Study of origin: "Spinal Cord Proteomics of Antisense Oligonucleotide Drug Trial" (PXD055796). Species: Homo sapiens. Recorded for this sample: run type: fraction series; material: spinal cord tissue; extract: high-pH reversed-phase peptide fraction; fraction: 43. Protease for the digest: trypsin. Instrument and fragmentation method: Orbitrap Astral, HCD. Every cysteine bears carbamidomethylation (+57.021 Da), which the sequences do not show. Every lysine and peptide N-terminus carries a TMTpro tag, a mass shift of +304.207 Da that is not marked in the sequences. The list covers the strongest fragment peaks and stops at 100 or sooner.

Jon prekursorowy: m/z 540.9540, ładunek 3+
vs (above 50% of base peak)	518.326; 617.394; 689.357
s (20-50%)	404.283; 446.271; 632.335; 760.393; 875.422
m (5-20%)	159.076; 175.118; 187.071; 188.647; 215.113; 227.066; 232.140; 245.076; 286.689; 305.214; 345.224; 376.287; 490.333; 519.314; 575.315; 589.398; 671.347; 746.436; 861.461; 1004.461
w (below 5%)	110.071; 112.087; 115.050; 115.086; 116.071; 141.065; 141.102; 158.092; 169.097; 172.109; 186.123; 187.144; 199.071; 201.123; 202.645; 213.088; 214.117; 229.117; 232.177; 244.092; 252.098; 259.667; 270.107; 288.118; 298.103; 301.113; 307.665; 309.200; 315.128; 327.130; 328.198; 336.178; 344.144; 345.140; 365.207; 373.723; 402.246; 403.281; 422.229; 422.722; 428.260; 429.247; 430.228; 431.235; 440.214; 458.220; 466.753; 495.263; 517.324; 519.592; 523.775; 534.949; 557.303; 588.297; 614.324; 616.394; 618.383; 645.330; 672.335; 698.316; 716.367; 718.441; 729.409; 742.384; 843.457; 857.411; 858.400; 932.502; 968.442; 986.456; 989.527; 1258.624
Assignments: y1 = 175.118, y2 = 232.140, y3 = 345.224, y4 = 446.271, y5 = 575.315, y6 = 632.335, y7 = 689.357, y8 = 760.393, y9 = 875.422, y10 = 1004.461, b1 = 404.283, b2 = 518.326, b3 = 617.394, b4 = 746.436, b5 = 861.461, b6 = 932.502, b7 = 989.527, y1-NH3 = 158.092, y2-NH3 = 215.113, y3-NH3 = 328.198, y4-H2O = 428.260, y4-NH3 = 429.247, y5-H2O = 557.303, y6-H2O = 614.324, y6-H2O++ = 307.665, y7-H2O = 671.347, y7-NH3 = 672.335, y7-H2O++ = 336.178, y8-H2O = 742.384, y9-H2O = 857.411, y9-NH3 = 858.400, y10-H2O = 986.456, b4-NH3 = 729.409, b5-H2O = 843.457, b10-H2O = 1258.624, a1 = 376.287, a2 = 490.333, a3 = 589.398, a4 = 718.441, p-H2O+++ = 534.949, internal GG = 115.050, internal DA-CO = 159.076, internal NV-CO = 186.123, internal DA = 187.071, internal VE-CO = 201.123, internal NV = 214.117, internal ED-H2O = 227.066, internal VE = 229.117, internal DAG = 244.092, internal ED = 245.076, internal GET-H2O = 270.107, internal GET = 288.118, internal DAGG = 301.113, internal AGGE = 315.128, internal VED = 344.144, internal GGET = 345.140, R-NH3 immonium = 112.087, whole tag = 305.214
Best hit: VNVEDAGGETLGR
How sure: very strong
Modified residues: only the fixed ones
Elemental formula: C61[13C]7H114N18[15N]2O25
Calculated monoisotopic mass: 1619.8440 Da
Precursor mass error: -2.3 ppm
Intensity explained: 83%
Cleavages seen: 12 of 12